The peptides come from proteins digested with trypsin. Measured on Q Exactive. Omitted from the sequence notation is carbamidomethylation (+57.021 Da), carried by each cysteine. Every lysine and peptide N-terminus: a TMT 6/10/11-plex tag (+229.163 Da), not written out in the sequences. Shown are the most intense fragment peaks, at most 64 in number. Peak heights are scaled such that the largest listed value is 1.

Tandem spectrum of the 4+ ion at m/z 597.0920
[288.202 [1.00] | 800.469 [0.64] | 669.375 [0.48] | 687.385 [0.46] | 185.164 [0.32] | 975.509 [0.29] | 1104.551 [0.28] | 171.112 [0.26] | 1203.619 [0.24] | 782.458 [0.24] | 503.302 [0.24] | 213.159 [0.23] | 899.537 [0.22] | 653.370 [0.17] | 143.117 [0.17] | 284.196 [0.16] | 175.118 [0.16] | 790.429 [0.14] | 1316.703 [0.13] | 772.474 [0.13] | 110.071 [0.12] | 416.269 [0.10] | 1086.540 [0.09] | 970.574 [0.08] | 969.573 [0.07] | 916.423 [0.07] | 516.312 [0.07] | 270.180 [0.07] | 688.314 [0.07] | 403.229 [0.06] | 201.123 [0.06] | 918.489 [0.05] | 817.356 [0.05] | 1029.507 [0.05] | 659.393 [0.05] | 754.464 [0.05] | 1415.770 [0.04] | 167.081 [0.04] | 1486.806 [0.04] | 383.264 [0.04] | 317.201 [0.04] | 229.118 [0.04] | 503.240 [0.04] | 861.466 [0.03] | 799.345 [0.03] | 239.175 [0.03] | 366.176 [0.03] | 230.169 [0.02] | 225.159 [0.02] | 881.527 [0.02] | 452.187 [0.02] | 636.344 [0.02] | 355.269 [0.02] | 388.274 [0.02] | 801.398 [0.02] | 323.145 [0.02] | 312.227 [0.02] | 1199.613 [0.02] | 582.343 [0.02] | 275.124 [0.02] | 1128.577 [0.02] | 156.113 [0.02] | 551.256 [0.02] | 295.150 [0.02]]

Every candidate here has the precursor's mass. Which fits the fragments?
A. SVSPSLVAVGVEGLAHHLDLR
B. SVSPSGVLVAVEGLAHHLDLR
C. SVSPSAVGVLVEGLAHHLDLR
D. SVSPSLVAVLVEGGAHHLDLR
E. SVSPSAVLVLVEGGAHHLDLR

Option D.

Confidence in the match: firm
Peaks accounted for: y2 = 288.202, b6 = 800.469, b5-H2O = 669.375, b5 = 687.385, internal LV-CO = 185.164, y9 = 975.509, y10 = 1104.551, internal VA = 171.112, y11 = 1203.619, b6-H2O = 782.458, b3 = 503.302, internal LV = 213.159, b7 = 899.537, y5 = 653.370, internal VA-CO = 143.117, internal LVA = 284.196, y1 = 175.118, y6 = 790.429, y12 = 1316.703, a6 = 772.474, H immonium = 110.071, b2 = 416.269, y10-H2O = 1086.540, b8 = 970.574, y4 = 516.312, internal VAV = 270.180, y3 = 403.229, internal SL = 201.123, y8 = 918.489, a5 = 659.393, y13 = 1415.770, y14 = 1486.806, internal LVAV = 383.264, b1 = 317.201, internal VE = 229.118, y7 = 861.466, internal HLD = 366.176, intact tag = 230.169, b7-H2O = 881.527, y5-NH3 = 636.344, a2 = 388.274, internal GGAH = 323.145, internal VLV = 312.227, b4-H2O = 582.343, internal HH = 275.124